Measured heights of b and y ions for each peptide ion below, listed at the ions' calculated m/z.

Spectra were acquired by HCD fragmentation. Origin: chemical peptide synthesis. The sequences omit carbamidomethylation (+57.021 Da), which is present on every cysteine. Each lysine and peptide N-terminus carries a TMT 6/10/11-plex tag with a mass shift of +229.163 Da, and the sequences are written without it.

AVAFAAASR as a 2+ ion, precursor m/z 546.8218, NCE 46
175.1190 80 y1+
262.1510 14 y2+
301.2073 73 b1+
333.1881 15 y3+
400.2757 52 b2+
404.2252 15 y4+
471.3128 100 b3+
475.2623 13 y5+
618.3813 93 b4+
622.3307 12 y6+
689.4184 68 b5+
693.3679 16 y7+
760.4555 20 b6+
792.4363 11 y8+
831.4926 2 b7+

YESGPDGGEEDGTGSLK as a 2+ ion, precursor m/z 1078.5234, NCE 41
376.2757 95 y1+
393.2336 82 b1+
489.3598 30 y2+
522.2761 100 b2+
576.3918 20 y3+
609.3082 45 b3+
633.4133 31 y4+
666.3297 39 b4+
734.4610 10 y5+
763.3824 3 b5+
791.4824 63 y6+
878.4093 71 b6+
906.5094 11 y7+
935.4308 10 b7+
992.4523 9 b8+
1035.5520 7 y8+
1121.4949 9 b9+
1164.5946 3 y9+
1221.6160 3 y10+
1250.5375 3 b10+
1278.6375 12 y11+
1365.5643 10 b11+

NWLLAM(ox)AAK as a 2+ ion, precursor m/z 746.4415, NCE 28
344.2131 65 b1+
376.2757 57 y1+
447.3128 38 y2+
518.3500 43 y3+
530.2924 65 b2+
574.8386 3 y8++
643.3765 100 b3+
665.3854 27 y4+
736.4225 56 y5+
756.4606 89 b4+
827.4977 49 b5+
849.5065 40 y6+
962.5906 20 y7+
974.5331 11 b6+
1045.5702 8 b7+
1116.6073 15 b8+
1148.6699 13 y8+

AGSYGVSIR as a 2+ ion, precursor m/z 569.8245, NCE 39
175.1190 76 y1+
288.2030 9 y2+
301.2073 16 b1+
358.2288 12 b2+
375.2350 7 y3+
445.2608 38 b3+
474.3035 3 y4+
531.3250 7 y5+
608.3242 27 b4+
665.3456 100 b5+
694.3882 6 y6+
764.4140 26 b6+
781.4203 5 y7+
838.4418 15 y8+
851.4460 19 b7+

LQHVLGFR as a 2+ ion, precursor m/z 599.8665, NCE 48
175.1190 35 y1+
322.1874 4 y2+
343.2543 60 b1+
379.2088 17 y3+
471.3128 100 b2+
492.2929 8 y4+
608.3718 24 b3+
707.4402 2 b4+
728.4202 3 y6+
856.4788 2 y7+

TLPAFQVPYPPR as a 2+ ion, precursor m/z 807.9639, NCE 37
175.1190 11 y1+
272.1717 3 y2+
331.2179 88 b1+
369.2245 24 y3+
444.3019 58 b2+
532.2878 3 y4+
541.3547 1 b3+
586.3166 2 y10++
612.3918 19 b4+
629.3406 32 y5+
642.8586 2 y11++
728.4090 9 y6+
759.4603 18 b5+
887.5188 31 b6+
986.5872 24 b7+
1003.5359 10 y8+
1074.5731 8 y9+
1083.6400 1 b8+
1171.6259 100 y10+
1246.7034 7 b9+
1284.7100 21 y11+
1440.8088 6 b11+